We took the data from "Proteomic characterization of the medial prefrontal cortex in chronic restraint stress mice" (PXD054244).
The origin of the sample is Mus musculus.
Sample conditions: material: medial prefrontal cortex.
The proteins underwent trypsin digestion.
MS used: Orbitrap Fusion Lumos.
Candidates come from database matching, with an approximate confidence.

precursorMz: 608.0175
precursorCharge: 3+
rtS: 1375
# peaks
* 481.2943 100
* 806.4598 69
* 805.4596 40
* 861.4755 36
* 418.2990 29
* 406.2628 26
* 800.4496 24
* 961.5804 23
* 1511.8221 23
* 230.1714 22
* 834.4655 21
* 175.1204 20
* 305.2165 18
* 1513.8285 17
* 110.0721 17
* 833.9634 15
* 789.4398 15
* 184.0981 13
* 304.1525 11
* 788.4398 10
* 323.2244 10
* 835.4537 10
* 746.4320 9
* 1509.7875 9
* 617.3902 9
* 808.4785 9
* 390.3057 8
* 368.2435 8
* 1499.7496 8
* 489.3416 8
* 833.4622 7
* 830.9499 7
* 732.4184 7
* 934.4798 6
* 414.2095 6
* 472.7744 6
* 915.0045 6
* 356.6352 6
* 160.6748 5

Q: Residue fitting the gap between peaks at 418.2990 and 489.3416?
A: A difference of 71.0426 is observed; it matches alanine (A), residue mass 71.0371.

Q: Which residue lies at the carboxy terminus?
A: Residue: arginine (R).

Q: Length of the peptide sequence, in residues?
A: It contains 10 residues.

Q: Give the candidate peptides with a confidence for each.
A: (+304.21)-IAQEDPEK(+304.21)QR, confident

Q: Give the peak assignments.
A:
- 481.2943: y5++
- 861.4755: b5
- 418.2990: b1
- 961.5804: y5
- 175.1204: y1
- 305.2165: intact tag
- 746.4320: b4
- 617.3902: b3
- 390.3057: a1
- 368.2435: y3++
- 489.3416: b2
- 472.7744: y5-NH3++

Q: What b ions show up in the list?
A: b1, b2, b3, b4 and b5.